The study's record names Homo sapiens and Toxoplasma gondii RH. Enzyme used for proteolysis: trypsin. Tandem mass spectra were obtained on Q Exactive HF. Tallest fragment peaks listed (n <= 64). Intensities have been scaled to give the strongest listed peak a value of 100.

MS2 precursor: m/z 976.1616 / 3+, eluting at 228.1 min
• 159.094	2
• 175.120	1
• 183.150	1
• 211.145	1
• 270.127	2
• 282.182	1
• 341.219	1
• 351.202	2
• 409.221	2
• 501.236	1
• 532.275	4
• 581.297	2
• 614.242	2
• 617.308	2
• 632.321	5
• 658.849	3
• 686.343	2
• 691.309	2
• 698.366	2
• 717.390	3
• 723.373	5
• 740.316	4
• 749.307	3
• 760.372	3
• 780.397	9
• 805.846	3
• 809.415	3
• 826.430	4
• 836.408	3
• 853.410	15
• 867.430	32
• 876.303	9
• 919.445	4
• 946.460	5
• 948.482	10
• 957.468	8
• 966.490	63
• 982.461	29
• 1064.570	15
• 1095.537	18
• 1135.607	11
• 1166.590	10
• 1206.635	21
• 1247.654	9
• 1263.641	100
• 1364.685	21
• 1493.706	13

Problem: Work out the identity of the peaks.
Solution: y1 (175.120), y3 (409.221), y7 (723.373), y8 (780.397), y9 (867.430), y10 (982.461), y11 (1095.537), y12 (1166.590), y13 (1263.641), y13++ (632.321), y14 (1364.685), y15 (1493.706), b7 (740.316), b8 (853.410), b9 (966.490), b10++ (532.275), b12 (1247.654), b14++ (717.390), y23-H2O++ (1135.607), b9-H2O (948.482), b13-H2O++ (658.849), internal LP-CO (183.150), internal LP (211.145), internal PLA (282.182)

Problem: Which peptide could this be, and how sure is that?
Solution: VSEGHETLLPLASVETPALDSGGSAVFSR
Posterior probability: 90%

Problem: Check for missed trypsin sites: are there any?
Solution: No.

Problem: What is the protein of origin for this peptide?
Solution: Putative nucleoporin FG repeat region protein (BN1205_098490, A0A125YJZ0, Toxoplasma gondii), residues 3180 to 3208.

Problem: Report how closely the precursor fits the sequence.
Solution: Theory gives m/z 976.1646; the error is then -3.1 ppm.

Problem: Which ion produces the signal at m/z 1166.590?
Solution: The identity of the m/z 1166.590 peak is y12: the last 12 residues (ALDSGGSAVFSR), charge 1+.